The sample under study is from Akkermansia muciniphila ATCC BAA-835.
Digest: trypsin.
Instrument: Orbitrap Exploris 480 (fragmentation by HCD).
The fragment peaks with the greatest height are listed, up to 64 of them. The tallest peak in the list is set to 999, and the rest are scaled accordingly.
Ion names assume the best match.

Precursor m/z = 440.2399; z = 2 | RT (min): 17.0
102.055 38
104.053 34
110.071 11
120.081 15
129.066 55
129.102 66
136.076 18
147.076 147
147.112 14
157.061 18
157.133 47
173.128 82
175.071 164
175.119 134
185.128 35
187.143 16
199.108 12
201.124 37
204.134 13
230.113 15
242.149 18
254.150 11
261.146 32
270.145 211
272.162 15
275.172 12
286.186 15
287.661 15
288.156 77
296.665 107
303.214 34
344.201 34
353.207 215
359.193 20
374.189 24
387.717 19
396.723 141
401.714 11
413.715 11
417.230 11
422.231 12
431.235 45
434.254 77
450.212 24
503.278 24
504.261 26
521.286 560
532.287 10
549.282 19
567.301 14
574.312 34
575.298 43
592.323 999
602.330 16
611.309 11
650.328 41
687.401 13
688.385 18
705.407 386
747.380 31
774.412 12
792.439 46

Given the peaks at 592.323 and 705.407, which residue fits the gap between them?
Gap 113.084: leucine or isoleucine (L/I), residue mass 113.084.

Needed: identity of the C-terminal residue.
R (arginine).

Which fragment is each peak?
y1 175.12
y2 303.21
y3 434.25
y4 521.29
y4++ 261.15
y5 592.32
y5++ 296.67
y6 705.41
y6++ 353.21
y7 792.44
y7++ 396.72
b2 175.07
b3 288.16
b4 359.19
y2-NH3 286.19
y3-NH3 417.23
y4-H2O 503.28
y4-NH3 504.26
y5-H2O 574.31
y5-NH3 575.30
y5-H2O++ 287.66
y6-H2O 687.40
y6-NH3 688.39
y6-H2O++ 344.20
y7-H2O++ 387.72
b2-H2O 157.06
b3-H2O 270.15
a2 147.08
precursor-H2O++ 431.24
internal LA-CO 157.13
internal SL-CO 173.13
internal LA 185.13
internal SL 201.12
internal SLA-H2O 254.15
internal SLA 272.16
imm M 104.05

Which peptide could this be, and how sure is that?
* SSLASMKR, 0.99

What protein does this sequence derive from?
Large ribosomal subunit protein bL36 (rpmJ, B2ULH4), residues 95 to 102.